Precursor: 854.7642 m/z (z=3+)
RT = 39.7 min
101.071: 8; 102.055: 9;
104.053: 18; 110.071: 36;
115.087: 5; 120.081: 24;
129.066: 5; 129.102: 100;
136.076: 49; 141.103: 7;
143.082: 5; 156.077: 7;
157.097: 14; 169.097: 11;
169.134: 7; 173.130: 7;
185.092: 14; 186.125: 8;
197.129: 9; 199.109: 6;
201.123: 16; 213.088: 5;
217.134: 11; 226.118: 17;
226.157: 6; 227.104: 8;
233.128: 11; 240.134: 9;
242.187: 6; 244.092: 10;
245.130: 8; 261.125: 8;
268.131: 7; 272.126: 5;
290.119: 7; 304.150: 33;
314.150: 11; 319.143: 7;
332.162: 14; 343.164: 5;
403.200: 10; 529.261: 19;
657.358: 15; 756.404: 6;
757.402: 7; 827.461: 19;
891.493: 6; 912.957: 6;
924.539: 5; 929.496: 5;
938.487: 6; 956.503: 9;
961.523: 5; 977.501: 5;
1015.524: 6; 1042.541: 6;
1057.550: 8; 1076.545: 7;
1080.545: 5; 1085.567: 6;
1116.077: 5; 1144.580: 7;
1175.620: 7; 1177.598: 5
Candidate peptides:
1) LSMAMDSLKVVDQSTEGLKPQPST - 99%
Modified residues: none | Precursor error: -0.4 ppm | Bonds covered: 12 of 23 | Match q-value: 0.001 | Protein: Uncharacterized protein LOC113470588 (LOC113470588, A0A3Q0J8Z6) | Species: Diaphorina citri | Neutral mass: 2561.271 Da | Residues the ladder does not order: L1-S2, M5-V10, D12-Q13, G17-L18, P20-Q21, P22-T24
Interpreted peaks:
101.071: 8 <imm Q>; 102.055: 9 <y1-H2O>;
104.053: 18 <imm M>; 110.071: 36 <unassigned>;
115.087: 5 <unassigned>; 120.081: 24 <unassigned>;
129.066: 5 <unassigned>; 129.102: 100 <unassigned>;
136.076: 49 <unassigned>; 141.103: 7 <unassigned>;
143.082: 5 <unassigned>; 156.077: 7 <unassigned>;
157.097: 14 <unassigned>; 169.097: 11 <unassigned>;
169.134: 7 <unassigned>; 173.130: 7 <a2>;
185.092: 14 <unassigned>; 186.125: 8 <unassigned>;
197.129: 9 <unassigned>; 199.109: 6 <unassigned>;
201.123: 16 <b2>; 213.088: 5 <unassigned>;
217.134: 11 <unassigned>; 226.118: 17 <unassigned>;
226.157: 6 <unassigned>; 227.104: 8 <unassigned>;
233.128: 11 <unassigned>; 240.134: 9 <unassigned>;
242.187: 6 <unassigned>; 244.092: 10 <unassigned>;
245.130: 8 <unassigned>; 261.125: 8 <unassigned>;
268.131: 7 <unassigned>; 272.126: 5 <unassigned>;
290.119: 7 <int SMA>; 304.150: 33 <y3>;
314.150: 11 <b3-H2O>; 319.143: 7 <unassigned>;
332.162: 14 <b3>; 343.164: 5 <unassigned>;
403.200: 10 <b4>; 529.261: 19 <y5>;
657.358: 15 <y6>; 756.404: 6 <unassigned>;
757.402: 7 <unassigned>; 827.461: 19 <y8>;
891.493: 6 <unassigned>; 912.957: 6 <unassigned>;
924.539: 5 <unassigned>; 929.496: 5 <unassigned>;
938.487: 6 <y9-H2O>; 956.503: 9 <y9>;
961.523: 5 <unassigned>; 977.501: 5 <unassigned>;
1015.524: 6 <unassigned>; 1042.541: 6 <unassigned>;
1057.550: 8 <y10>; 1076.545: 7 <b10>;
1080.545: 5 <y20^2>; 1085.567: 6 <unassigned>;
1116.077: 5 <unassigned>; 1144.580: 7 <y11>;
1175.620: 7 <b11>; 1177.598: 5 <unassigned>

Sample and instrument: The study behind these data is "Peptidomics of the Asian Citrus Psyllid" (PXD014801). The sample is from Diaphorina citri. No protease was used to prepare these peptides. Recorded on Orbitrap Fusion Lumos.